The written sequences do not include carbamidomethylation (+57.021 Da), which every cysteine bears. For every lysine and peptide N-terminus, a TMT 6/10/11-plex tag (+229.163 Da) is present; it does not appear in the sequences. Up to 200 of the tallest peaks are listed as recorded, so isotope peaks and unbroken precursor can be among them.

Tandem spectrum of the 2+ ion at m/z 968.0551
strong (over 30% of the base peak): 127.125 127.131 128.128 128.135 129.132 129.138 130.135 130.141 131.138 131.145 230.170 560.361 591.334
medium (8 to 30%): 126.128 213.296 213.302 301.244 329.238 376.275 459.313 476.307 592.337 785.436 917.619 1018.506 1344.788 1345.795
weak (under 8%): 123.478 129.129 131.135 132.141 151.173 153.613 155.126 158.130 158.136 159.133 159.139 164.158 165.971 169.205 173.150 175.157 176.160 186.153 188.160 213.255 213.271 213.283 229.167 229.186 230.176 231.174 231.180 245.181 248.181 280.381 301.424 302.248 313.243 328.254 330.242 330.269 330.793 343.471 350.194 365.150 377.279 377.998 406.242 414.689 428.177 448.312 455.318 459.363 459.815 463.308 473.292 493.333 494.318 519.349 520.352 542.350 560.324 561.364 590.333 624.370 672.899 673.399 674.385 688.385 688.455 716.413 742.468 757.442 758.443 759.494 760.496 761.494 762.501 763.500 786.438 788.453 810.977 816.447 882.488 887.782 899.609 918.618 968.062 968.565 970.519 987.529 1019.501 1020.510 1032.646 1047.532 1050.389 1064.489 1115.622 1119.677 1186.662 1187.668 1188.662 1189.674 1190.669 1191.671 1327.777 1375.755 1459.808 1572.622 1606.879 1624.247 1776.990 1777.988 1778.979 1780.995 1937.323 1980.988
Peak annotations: 376.275: y(1)+, 463.308: y(2)+, 560.361: y(3)+, 917.619: y(4)+, 1032.646: y(5)+, 1119.677: y(6)+, 624.370: y(7)++, 1344.788: y(8)+, 672.899: y(8)++, 1459.808: y(9)+, 1606.879: y(10)+, 329.238: b(1)+, 476.307: b(2)+, 591.334: b(3)+, 688.385: b(4)+, 816.447: b(5)+, 1018.506: b(7)+, 1375.755: b(8)+, 542.350: y(3)-H2O+, 899.609: y(4)-H2O+, 301.244: a(1)+, 448.312: a(2)+, 788.453: a(5)+, 968.062: precursor++, 428.177: DPQS internal, 455.318: KP internal, 473.292: DK internal, 560.324: SDK internal, 785.436: PQSDK internal, 882.488: PQSDKP internal, 230.170: whole tag, 126.128: tag reporter, 127.125: tag reporter, 127.131: tag reporter, 128.128: tag reporter, 128.135: tag reporter, 129.129: tag reporter, 129.132: tag reporter, 129.138: tag reporter, 130.135: tag reporter, 130.141: tag reporter, 131.135: tag reporter, 131.138: tag reporter, 131.145: tag reporter, 132.141: tag reporter 13C, 231.174: whole tag 13C, 302.248: a(1)+ 13C, 330.242: b(1)+ 13C, 377.279: y(1)+ 13C, 561.364: y(3)+ 13C, 592.337: b(3)+ 13C, 673.399: y(8)++ 13C, 786.438: PQSDK internal 13C, 918.618: y(4)+ 13C, 968.565: precursor++ 13C, 1019.501: b(7)+ 13C, 1020.510: b(7)+ 13C2, 1345.795: y(8)+ 13C
Likeliest peptide: VFDPQSDKPSK
ID confidence: 90%
Other candidates: none close
Modifications: only the fixed ones
Chemical formula: C79[13C]12H146N17[15N]3O25
Error: -6.5 ppm
Protein's organism: Mus musculus
Precursor neutral mass: 1934.096 Da
Residues whose order the peaks leave open: none

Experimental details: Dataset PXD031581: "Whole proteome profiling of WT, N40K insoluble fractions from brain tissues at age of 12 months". Organism: Mus musculus. Recorded for this sample: run type: fraction series; material: hippocampus; time: 12 months of age; extract: RIPA-insoluble fraction (8 M urea, 2% SDS); tmt mix: wild type and N40K transgenic; fraction: 15. Proteins were subjected to digestion with trypsin. The fragmentation method was HCD, and the measurements were made on Q Exactive HF.